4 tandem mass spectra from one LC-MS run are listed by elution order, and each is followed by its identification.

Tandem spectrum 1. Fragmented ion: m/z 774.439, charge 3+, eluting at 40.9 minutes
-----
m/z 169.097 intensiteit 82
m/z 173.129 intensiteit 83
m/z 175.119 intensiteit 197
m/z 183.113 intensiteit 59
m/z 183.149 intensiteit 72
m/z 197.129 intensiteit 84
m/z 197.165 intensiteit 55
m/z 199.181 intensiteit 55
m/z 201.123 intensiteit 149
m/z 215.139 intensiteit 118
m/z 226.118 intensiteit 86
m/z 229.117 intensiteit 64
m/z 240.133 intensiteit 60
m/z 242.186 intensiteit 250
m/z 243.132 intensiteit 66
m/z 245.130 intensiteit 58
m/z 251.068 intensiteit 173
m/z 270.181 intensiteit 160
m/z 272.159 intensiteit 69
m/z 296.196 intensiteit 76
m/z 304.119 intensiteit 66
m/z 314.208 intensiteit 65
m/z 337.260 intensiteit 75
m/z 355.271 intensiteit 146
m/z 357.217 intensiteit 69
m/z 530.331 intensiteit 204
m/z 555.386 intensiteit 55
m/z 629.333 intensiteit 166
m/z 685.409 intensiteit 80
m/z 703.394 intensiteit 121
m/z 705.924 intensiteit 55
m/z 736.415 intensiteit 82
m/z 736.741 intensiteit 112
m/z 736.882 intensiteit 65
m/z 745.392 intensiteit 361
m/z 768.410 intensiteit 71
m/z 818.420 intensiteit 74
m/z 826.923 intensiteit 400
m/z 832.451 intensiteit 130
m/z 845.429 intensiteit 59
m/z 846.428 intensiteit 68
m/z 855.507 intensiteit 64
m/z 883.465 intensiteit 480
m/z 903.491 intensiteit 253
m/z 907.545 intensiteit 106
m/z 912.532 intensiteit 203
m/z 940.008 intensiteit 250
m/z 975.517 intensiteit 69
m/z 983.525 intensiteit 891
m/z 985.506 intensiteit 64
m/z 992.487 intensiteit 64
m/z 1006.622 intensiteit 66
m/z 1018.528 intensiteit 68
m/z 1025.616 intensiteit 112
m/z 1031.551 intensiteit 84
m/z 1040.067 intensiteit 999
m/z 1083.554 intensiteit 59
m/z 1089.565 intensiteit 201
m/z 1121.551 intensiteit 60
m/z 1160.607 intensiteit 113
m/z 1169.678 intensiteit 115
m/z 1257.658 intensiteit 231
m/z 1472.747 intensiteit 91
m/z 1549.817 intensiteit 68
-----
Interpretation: LKLSLLYPATTGRNFDEILR with an M+1 precursor
Probability: 0.90
Alternatives: none found
What each peak is:
-----
m/z 169.097 intensiteit 82 <int PA>
m/z 173.129 intensiteit 83 <int LS-CO>
m/z 175.119 intensiteit 197 <y1>
m/z 183.113 intensiteit 59 <int LS-H2O>
m/z 183.149 intensiteit 72 <n/a>
m/z 197.129 intensiteit 84 <n/a>
m/z 197.165 intensiteit 55 <n/a>
m/z 199.181 intensiteit 55 <n/a>
m/z 201.123 intensiteit 149 <int LS>
m/z 215.139 intensiteit 118 <int EI-CO>
m/z 226.118 intensiteit 86 <n/a>
m/z 229.117 intensiteit 64 <n/a>
m/z 240.133 intensiteit 60 <n/a>
m/z 242.186 intensiteit 250 <b2>
m/z 243.132 intensiteit 66 <int EI>
m/z 245.130 intensiteit 58 <n/a>
m/z 251.068 intensiteit 173 <n/a>
m/z 270.181 intensiteit 160 <n/a>
m/z 272.159 intensiteit 69 <n/a>
m/z 296.196 intensiteit 76 <int LSL-H2O>
m/z 304.119 intensiteit 66 <n/a>
m/z 314.208 intensiteit 65 <int LSL>
m/z 337.260 intensiteit 75 <b3-H2O>
m/z 355.271 intensiteit 146 <b3>
m/z 357.217 intensiteit 69 <n/a>
m/z 530.331 intensiteit 204 <y4>
m/z 555.386 intensiteit 55 <b5>
m/z 629.333 intensiteit 166 <n/a>
m/z 685.409 intensiteit 80 <n/a>
m/z 703.394 intensiteit 121 <n/a>
m/z 705.924 intensiteit 55 <n/a>
m/z 736.415 intensiteit 82 <y19+++>
m/z 736.741 intensiteit 112 <n/a>
m/z 736.882 intensiteit 65 <y13-NH3++>
m/z 745.392 intensiteit 361 <y13++>
m/z 768.410 intensiteit 71 <n/a>
m/z 818.420 intensiteit 74 <n/a>
m/z 826.923 intensiteit 400 <y14++>
m/z 832.451 intensiteit 130 <n/a>
m/z 845.429 intensiteit 59 <n/a>
m/z 846.428 intensiteit 68 <n/a>
m/z 855.507 intensiteit 64 <n/a>
m/z 883.465 intensiteit 480 <y15++>
m/z 903.491 intensiteit 253 <n/a>
m/z 907.545 intensiteit 106 <n/a>
m/z 912.532 intensiteit 203 <n/a>
m/z 940.008 intensiteit 250 <y16++>
m/z 975.517 intensiteit 69 <n/a>
m/z 983.525 intensiteit 891 <y17++>
m/z 985.506 intensiteit 64 <n/a>
m/z 992.487 intensiteit 64 <n/a>
m/z 1006.622 intensiteit 66 <n/a>
m/z 1018.528 intensiteit 68 <n/a>
m/z 1025.616 intensiteit 112 <n/a>
m/z 1031.551 intensiteit 84 <y18-NH3++>
m/z 1040.067 intensiteit 999 <y18++>
m/z 1083.554 intensiteit 59 <n/a>
m/z 1089.565 intensiteit 201 <n/a>
m/z 1121.551 intensiteit 60 <n/a>
m/z 1160.607 intensiteit 113 <n/a>
m/z 1169.678 intensiteit 115 <n/a>
m/z 1257.658 intensiteit 231 <n/a>
m/z 1472.747 intensiteit 91 <y13-NH3>
m/z 1549.817 intensiteit 68 <n/a>
-----

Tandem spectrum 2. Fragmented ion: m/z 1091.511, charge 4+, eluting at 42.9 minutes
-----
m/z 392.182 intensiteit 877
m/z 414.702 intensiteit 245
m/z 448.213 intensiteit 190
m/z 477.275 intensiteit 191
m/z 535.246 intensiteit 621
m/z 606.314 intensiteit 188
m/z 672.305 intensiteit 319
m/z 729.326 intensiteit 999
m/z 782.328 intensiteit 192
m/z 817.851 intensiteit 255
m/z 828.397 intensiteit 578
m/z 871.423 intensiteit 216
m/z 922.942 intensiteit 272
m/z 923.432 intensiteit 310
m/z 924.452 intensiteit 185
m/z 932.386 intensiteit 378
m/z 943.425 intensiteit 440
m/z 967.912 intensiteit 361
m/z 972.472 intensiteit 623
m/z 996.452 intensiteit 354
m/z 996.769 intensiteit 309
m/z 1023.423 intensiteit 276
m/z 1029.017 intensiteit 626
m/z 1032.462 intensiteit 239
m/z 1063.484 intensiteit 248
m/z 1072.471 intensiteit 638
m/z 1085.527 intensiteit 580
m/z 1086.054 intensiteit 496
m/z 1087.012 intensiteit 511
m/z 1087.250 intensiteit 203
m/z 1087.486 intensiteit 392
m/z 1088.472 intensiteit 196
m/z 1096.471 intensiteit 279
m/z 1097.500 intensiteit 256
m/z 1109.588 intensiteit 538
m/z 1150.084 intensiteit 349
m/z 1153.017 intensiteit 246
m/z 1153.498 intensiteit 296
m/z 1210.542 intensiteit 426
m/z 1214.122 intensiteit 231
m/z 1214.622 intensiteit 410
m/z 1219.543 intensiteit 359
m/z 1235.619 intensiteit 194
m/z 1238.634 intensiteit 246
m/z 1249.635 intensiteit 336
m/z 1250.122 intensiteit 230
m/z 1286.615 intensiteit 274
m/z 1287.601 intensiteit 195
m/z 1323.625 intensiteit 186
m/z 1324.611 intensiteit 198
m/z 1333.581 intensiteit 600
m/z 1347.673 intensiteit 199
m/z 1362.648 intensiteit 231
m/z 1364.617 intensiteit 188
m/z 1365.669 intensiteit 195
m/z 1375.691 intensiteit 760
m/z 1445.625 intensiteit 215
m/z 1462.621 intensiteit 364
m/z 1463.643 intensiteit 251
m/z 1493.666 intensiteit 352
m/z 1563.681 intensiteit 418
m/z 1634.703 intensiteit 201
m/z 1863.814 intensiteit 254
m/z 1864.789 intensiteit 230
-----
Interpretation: IYDITKFLDEHPGGEEVLLEQAGGDATENFEDVGHSSDAR with an M+2 precursor
Probability: 0.98
Alternatives: none found
What each peak is:
-----
m/z 392.182 intensiteit 877 <b3>
m/z 414.702 intensiteit 245 <y8++>
m/z 448.213 intensiteit 190 <y4>
m/z 477.275 intensiteit 191 <n/a>
m/z 535.246 intensiteit 621 <y5>
m/z 606.314 intensiteit 188 <b5>
m/z 672.305 intensiteit 319 <y6>
m/z 729.326 intensiteit 999 <y7>
m/z 782.328 intensiteit 192 <y14++>
m/z 817.851 intensiteit 255 <y15++>
m/z 828.397 intensiteit 578 <y8>
m/z 871.423 intensiteit 216 <b24+++>
m/z 922.942 intensiteit 272 <b16++>
m/z 923.432 intensiteit 310 <n/a>
m/z 924.452 intensiteit 185 <n/a>
m/z 932.386 intensiteit 378 <y18++>
m/z 943.425 intensiteit 440 <y9>
m/z 967.912 intensiteit 361 <y19++>
m/z 972.472 intensiteit 623 <b17++>
m/z 996.452 intensiteit 354 <n/a>
m/z 996.769 intensiteit 309 <n/a>
m/z 1023.423 intensiteit 276 <y20-NH3++>
m/z 1029.017 intensiteit 626 <b18++>
m/z 1032.462 intensiteit 239 <n/a>
m/z 1063.484 intensiteit 248 <n/a>
m/z 1072.471 intensiteit 638 <y10>
m/z 1085.527 intensiteit 580 <n/a>
m/z 1086.054 intensiteit 496 <n/a>
m/z 1087.012 intensiteit 511 <n/a>
m/z 1087.250 intensiteit 203 <n/a>
m/z 1087.486 intensiteit 392 <n/a>
m/z 1088.472 intensiteit 196 <n/a>
m/z 1096.471 intensiteit 279 <y21++>
m/z 1097.500 intensiteit 256 <n/a>
m/z 1109.588 intensiteit 538 <b9>
m/z 1150.084 intensiteit 349 <b20++>
m/z 1153.017 intensiteit 246 <y22++>
m/z 1153.498 intensiteit 296 <n/a>
m/z 1210.542 intensiteit 426 <n/a>
m/z 1214.122 intensiteit 231 <b21++>
m/z 1214.622 intensiteit 410 <b21++ isotope>
m/z 1219.543 intensiteit 359 <y11>
m/z 1235.619 intensiteit 194 <n/a>
m/z 1238.634 intensiteit 246 <b10>
m/z 1249.635 intensiteit 336 <b22++>
m/z 1250.122 intensiteit 230 <n/a>
m/z 1286.615 intensiteit 274 <n/a>
m/z 1287.601 intensiteit 195 <n/a>
m/z 1323.625 intensiteit 186 <n/a>
m/z 1324.611 intensiteit 198 <n/a>
m/z 1333.581 intensiteit 600 <y12>
m/z 1347.673 intensiteit 199 <n/a>
m/z 1362.648 intensiteit 231 <n/a>
m/z 1364.617 intensiteit 188 <n/a>
m/z 1365.669 intensiteit 195 <n/a>
m/z 1375.691 intensiteit 760 <b11>
m/z 1445.625 intensiteit 215 <n/a>
m/z 1462.621 intensiteit 364 <y13>
m/z 1463.643 intensiteit 251 <n/a>
m/z 1493.666 intensiteit 352 <y29++>
m/z 1563.681 intensiteit 418 <y14>
m/z 1634.703 intensiteit 201 <y15>
m/z 1863.814 intensiteit 254 <n/a>
m/z 1864.789 intensiteit 230 <n/a>
-----

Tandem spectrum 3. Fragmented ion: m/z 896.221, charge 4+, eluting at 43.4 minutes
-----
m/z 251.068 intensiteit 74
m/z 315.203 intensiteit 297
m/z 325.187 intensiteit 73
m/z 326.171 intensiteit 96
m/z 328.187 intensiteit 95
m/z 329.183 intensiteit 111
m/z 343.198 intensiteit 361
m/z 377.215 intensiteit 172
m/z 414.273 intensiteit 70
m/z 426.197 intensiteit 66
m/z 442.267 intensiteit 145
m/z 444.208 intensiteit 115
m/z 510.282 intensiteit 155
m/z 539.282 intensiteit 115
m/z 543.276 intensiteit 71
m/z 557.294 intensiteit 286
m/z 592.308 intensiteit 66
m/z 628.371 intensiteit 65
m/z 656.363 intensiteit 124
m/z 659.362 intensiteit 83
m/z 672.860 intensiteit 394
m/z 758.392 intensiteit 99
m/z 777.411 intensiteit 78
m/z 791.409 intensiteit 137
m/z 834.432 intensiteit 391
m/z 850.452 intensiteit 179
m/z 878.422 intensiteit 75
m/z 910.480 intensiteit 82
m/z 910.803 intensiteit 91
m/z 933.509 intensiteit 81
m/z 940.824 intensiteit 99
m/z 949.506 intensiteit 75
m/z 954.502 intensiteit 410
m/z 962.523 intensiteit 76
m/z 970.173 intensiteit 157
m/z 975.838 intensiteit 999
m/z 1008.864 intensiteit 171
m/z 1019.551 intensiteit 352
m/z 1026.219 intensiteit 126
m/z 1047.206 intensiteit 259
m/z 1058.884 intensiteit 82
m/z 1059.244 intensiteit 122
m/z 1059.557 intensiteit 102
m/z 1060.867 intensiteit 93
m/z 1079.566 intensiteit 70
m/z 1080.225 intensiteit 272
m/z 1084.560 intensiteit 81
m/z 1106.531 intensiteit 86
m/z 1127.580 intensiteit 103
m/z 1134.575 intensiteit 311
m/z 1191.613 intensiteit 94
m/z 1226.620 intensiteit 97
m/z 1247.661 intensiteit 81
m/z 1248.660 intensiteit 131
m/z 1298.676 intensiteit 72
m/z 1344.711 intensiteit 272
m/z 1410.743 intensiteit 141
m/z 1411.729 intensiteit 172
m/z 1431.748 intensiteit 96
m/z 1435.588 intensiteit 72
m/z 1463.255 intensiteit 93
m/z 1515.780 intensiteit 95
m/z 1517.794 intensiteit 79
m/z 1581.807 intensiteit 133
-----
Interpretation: TGAIVDVPVGEGM[+15.9949]LGRVVDALGNPIDGKGTLADTTR with an M+1 precursor
Probability: 0.85
Alternatives: other, 0.15
What each peak is:
-----
m/z 251.068 intensiteit 74 <n/a>
m/z 315.203 intensiteit 297 <a4>
m/z 325.187 intensiteit 73 <b4-H2O>
m/z 326.171 intensiteit 96 <int PID>
m/z 328.187 intensiteit 95 <int IVD>
m/z 329.183 intensiteit 111 <n/a>
m/z 343.198 intensiteit 361 <b4>
m/z 377.215 intensiteit 172 <y3>
m/z 414.273 intensiteit 70 <a5>
m/z 426.197 intensiteit 66 <n/a>
m/z 442.267 intensiteit 145 <b5>
m/z 444.208 intensiteit 115 <n/a>
m/z 510.282 intensiteit 155 <y10++>
m/z 539.282 intensiteit 115 <b6-H2O>
m/z 543.276 intensiteit 71 <n/a>
m/z 557.294 intensiteit 286 <b6>
m/z 592.308 intensiteit 66 <n/a>
m/z 628.371 intensiteit 65 <a7>
m/z 656.363 intensiteit 124 <b7>
m/z 659.362 intensiteit 83 <n/a>
m/z 672.860 intensiteit 394 <y13++>
m/z 758.392 intensiteit 99 <y15++>
m/z 777.411 intensiteit 78 <y7>
m/z 791.409 intensiteit 137 <n/a>
m/z 834.432 intensiteit 391 <y8>
m/z 850.452 intensiteit 179 <y17++>
m/z 878.422 intensiteit 75 <n/a>
m/z 910.480 intensiteit 82 <n/a>
m/z 910.803 intensiteit 91 <n/a>
m/z 933.509 intensiteit 81 <n/a>
m/z 940.824 intensiteit 99 <n/a>
m/z 949.506 intensiteit 75 <n/a>
m/z 954.502 intensiteit 410 <n/a>
m/z 962.523 intensiteit 76 <y9>
m/z 970.173 intensiteit 157 <n/a>
m/z 975.838 intensiteit 999 <y29+++>
m/z 1008.864 intensiteit 171 <y30+++>
m/z 1019.551 intensiteit 352 <y10>
m/z 1026.219 intensiteit 126 <n/a>
m/z 1047.206 intensiteit 259 <y31+++>
m/z 1058.884 intensiteit 82 <n/a>
m/z 1059.244 intensiteit 122 <n/a>
m/z 1059.557 intensiteit 102 <n/a>
m/z 1060.867 intensiteit 93 <n/a>
m/z 1079.566 intensiteit 70 <n/a>
m/z 1080.225 intensiteit 272 <y32+++>
m/z 1084.560 intensiteit 81 <n/a>
m/z 1106.531 intensiteit 86 <n/a>
m/z 1127.580 intensiteit 103 <n/a>
m/z 1134.575 intensiteit 311 <y11>
m/z 1191.613 intensiteit 94 <n/a>
m/z 1226.620 intensiteit 97 <n/a>
m/z 1247.661 intensiteit 81 <y12>
m/z 1248.660 intensiteit 131 <y12 isotope>
m/z 1298.676 intensiteit 72 <n/a>
m/z 1344.711 intensiteit 272 <y13>
m/z 1410.743 intensiteit 141 <n/a>
m/z 1411.729 intensiteit 172 <n/a>
m/z 1431.748 intensiteit 96 <n/a>
m/z 1435.588 intensiteit 72 <n/a>
m/z 1463.255 intensiteit 93 <y29++>
m/z 1515.780 intensiteit 95 <y15>
m/z 1517.794 intensiteit 79 <n/a>
m/z 1581.807 intensiteit 133 <n/a>
-----

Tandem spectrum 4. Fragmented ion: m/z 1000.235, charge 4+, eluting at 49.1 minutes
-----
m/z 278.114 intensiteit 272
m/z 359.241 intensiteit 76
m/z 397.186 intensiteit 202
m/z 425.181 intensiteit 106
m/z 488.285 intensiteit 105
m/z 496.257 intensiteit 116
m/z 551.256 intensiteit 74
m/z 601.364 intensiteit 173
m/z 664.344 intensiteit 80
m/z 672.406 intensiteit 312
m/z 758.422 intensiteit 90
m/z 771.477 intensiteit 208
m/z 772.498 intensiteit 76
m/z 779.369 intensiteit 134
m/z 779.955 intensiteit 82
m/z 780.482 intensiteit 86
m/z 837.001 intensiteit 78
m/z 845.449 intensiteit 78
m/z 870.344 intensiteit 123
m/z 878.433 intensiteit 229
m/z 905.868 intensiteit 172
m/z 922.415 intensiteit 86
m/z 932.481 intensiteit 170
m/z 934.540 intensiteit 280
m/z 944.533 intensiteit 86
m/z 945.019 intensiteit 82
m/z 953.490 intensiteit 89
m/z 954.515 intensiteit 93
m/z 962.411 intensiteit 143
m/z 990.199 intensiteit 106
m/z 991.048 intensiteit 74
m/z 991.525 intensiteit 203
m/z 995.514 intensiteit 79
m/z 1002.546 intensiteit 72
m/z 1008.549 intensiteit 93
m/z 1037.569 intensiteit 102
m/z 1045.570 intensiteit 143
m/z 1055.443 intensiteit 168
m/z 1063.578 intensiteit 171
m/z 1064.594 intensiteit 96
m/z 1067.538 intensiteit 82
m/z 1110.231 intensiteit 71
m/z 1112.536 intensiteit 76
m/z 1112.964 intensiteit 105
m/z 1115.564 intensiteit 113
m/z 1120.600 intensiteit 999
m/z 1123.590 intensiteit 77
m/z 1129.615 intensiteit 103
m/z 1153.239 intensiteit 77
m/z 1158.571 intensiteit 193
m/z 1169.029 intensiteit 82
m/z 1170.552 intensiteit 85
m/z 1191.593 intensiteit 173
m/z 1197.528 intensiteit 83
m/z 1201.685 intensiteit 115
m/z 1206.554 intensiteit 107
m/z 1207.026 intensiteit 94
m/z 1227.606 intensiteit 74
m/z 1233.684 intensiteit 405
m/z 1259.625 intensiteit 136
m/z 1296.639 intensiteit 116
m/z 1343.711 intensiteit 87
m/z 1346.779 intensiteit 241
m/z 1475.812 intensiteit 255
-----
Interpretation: GYGFVEFDDHRDADDAIADLNGKELLGEYVALELAR with an M+1 precursor
Probability: 0.85
Alternatives: GYGFVEFDDHRDADDAIADLN[+0.9840]GKELLGEYVALELAR, 0.10
What each peak is (best match):
-----
m/z 278.114 intensiteit 272 <b3>
m/z 359.241 intensiteit 76 <y3>
m/z 397.186 intensiteit 202 <a4>
m/z 425.181 intensiteit 106 <b4>
m/z 488.285 intensiteit 105 <y4>
m/z 496.257 intensiteit 116 <n/a>
m/z 551.256 intensiteit 74 <n/a>
m/z 601.364 intensiteit 173 <y5>
m/z 664.344 intensiteit 80 <n/a>
m/z 672.406 intensiteit 312 <y6>
m/z 758.422 intensiteit 90 <n/a>
m/z 771.477 intensiteit 208 <y7>
m/z 772.498 intensiteit 76 <n/a>
m/z 779.369 intensiteit 134 <n/a>
m/z 779.955 intensiteit 82 <n/a>
m/z 780.482 intensiteit 86 <n/a>
m/z 837.001 intensiteit 78 <n/a>
m/z 845.449 intensiteit 78 <n/a>
m/z 870.344 intensiteit 123 <b15++>
m/z 878.433 intensiteit 229 <n/a>
m/z 905.868 intensiteit 172 <b16++>
m/z 922.415 intensiteit 86 <n/a>
m/z 932.481 intensiteit 170 <n/a>
m/z 934.540 intensiteit 280 <y8>
m/z 944.533 intensiteit 86 <y17++>
m/z 945.019 intensiteit 82 <n/a>
m/z 953.490 intensiteit 89 <n/a>
m/z 954.515 intensiteit 93 <n/a>
m/z 962.411 intensiteit 143 <b17++>
m/z 990.199 intensiteit 106 <n/a>
m/z 991.048 intensiteit 74 <n/a>
m/z 991.525 intensiteit 203 <n/a>
m/z 995.514 intensiteit 79 <n/a>
m/z 1002.546 intensiteit 72 <n/a>
m/z 1008.549 intensiteit 93 <n/a>
m/z 1037.569 intensiteit 102 <y19++>
m/z 1045.570 intensiteit 143 <y9-H2O>
m/z 1055.443 intensiteit 168 <b19++>
m/z 1063.578 intensiteit 171 <y9>
m/z 1064.594 intensiteit 96 <n/a>
m/z 1067.538 intensiteit 82 <n/a>
m/z 1110.231 intensiteit 71 <n/a>
m/z 1112.536 intensiteit 76 <n/a>
m/z 1112.964 intensiteit 105 <n/a>
m/z 1115.564 intensiteit 113 <y30+++>
m/z 1120.600 intensiteit 999 <y10>
m/z 1123.590 intensiteit 77 <n/a>
m/z 1129.615 intensiteit 103 <y21++>
m/z 1153.239 intensiteit 77 <n/a>
m/z 1158.571 intensiteit 193 <y31+++>
m/z 1169.029 intensiteit 82 <b21++>
m/z 1170.552 intensiteit 85 <b32+++>
m/z 1191.593 intensiteit 173 <y32+++>
m/z 1197.528 intensiteit 83 <b22++>
m/z 1201.685 intensiteit 115 <n/a>
m/z 1206.554 intensiteit 107 <n/a>
m/z 1207.026 intensiteit 94 <n/a>
m/z 1227.606 intensiteit 74 <n/a>
m/z 1233.684 intensiteit 405 <y11>
m/z 1259.625 intensiteit 136 <y34+++>
m/z 1296.639 intensiteit 116 <n/a>
m/z 1343.711 intensiteit 87 <n/a>
m/z 1346.779 intensiteit 241 <y12>
m/z 1475.812 intensiteit 255 <y13>
-----

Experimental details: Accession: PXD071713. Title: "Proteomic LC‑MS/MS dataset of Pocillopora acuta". Species of origin: Pocillopora acuta. The study asks which coral proteins change at the onset of metamorphosis, from swimming planula to the metamorphosis-committed settler (stage 4). Pools of larvae from distinct brooding Pocillopora acuta parent colonies were sampled at both stages to consider maternal carry-over effects. Recorded for this sample: material: whole larvae (pool of 10); time: planula larva. Digestion protease: trypsin. Instrument: Q Exactive HF; fragmentation: HCD.